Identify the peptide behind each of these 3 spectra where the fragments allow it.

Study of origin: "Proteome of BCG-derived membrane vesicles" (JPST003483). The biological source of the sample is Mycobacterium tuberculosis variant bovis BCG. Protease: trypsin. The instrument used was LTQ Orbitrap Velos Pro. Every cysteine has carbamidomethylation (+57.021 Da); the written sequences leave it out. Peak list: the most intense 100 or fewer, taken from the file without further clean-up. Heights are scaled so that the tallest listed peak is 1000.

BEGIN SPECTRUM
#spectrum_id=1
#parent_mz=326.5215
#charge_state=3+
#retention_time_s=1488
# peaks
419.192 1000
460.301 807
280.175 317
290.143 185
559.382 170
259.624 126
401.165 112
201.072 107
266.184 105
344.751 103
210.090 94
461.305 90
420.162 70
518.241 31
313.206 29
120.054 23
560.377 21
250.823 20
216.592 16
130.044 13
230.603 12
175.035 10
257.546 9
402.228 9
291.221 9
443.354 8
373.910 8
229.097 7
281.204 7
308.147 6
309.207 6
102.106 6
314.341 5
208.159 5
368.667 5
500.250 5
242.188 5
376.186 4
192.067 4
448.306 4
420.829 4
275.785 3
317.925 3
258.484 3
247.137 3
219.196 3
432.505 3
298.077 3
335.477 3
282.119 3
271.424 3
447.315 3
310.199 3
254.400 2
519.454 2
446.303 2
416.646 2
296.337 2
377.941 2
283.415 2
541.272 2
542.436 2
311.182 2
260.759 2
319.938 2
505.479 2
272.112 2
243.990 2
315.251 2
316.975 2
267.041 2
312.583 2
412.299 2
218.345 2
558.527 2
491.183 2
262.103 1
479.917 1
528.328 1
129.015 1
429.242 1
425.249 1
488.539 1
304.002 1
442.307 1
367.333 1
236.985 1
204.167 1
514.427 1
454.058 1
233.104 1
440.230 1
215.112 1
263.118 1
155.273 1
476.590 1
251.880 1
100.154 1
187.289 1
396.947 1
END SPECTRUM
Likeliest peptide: KLAFVEDR - low
Annotation: 419.192 y3, 460.301 b4, 280.175 b5++, 290.143 y2, 559.382 b5, 259.624 y4++, 401.165 y3-H2O, 210.090 y3++, 461.305 b4 isotope, 518.241 y4, 313.206 b3, 560.377 b5 isotope, 368.667 y6++, 500.250 y4-H2O, 242.188 b2, 247.137 int. FV

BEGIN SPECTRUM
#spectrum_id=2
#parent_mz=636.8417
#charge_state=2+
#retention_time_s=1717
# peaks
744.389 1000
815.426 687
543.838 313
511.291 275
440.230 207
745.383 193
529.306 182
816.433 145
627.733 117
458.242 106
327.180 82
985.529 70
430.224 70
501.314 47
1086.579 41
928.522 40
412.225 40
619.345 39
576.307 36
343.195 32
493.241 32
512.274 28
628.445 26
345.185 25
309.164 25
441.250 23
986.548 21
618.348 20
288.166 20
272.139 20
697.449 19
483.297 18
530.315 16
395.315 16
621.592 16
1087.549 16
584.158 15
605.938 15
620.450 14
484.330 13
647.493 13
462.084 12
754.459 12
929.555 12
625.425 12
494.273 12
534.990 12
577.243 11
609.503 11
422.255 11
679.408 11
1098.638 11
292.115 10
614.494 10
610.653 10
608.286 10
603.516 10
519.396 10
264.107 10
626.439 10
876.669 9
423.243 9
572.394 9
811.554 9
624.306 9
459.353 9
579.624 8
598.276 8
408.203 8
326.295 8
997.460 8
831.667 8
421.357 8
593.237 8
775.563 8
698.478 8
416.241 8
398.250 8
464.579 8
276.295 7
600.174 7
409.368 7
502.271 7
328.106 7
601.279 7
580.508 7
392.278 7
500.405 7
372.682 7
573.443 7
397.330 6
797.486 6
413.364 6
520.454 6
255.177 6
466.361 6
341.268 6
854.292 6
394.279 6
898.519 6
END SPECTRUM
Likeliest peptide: SVTGIAPAGGWTR - very high
Precursor error: +5.2 ppm
Intensity explained: 63%
Protein match: Epoxide hydrolase EphH (ephH, O53388)
Protein positions: 45-57
Annotation: 744.389 y7, 815.426 y8, 511.291 b6-H2O, 745.383 y7 isotope, 529.306 b6, 816.433 y8 isotope, 327.180 b4-H2O, 985.529 y10, 501.314 a6, 1086.579 y11, 928.522 y9, 576.307 y5, 345.185 b4, 986.548 y10 isotope, 288.166 b3, 530.315 b6 isotope, 679.408 b8-H2O, 408.203 y8++

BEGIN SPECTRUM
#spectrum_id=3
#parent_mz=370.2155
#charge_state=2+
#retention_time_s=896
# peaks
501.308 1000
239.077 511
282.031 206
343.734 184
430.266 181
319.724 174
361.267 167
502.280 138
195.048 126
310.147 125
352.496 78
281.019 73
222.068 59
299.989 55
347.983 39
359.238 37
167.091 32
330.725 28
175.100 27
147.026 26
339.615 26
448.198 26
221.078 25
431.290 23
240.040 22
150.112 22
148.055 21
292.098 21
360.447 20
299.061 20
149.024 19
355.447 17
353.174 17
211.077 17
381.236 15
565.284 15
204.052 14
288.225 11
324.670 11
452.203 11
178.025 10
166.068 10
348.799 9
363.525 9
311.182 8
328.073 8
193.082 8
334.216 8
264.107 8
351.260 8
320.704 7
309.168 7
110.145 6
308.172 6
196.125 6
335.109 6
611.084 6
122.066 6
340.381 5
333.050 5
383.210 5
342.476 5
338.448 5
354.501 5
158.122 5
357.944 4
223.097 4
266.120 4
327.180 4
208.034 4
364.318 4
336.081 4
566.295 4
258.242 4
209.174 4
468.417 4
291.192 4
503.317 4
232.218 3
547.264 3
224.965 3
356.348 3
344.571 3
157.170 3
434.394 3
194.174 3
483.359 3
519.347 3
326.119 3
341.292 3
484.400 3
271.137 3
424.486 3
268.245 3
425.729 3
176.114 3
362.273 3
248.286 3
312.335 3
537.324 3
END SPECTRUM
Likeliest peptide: THAAALR - very low
Annotation: 501.308 y5, 430.266 y4, 310.147 b3, 359.238 y3, 311.182 y6-NH3++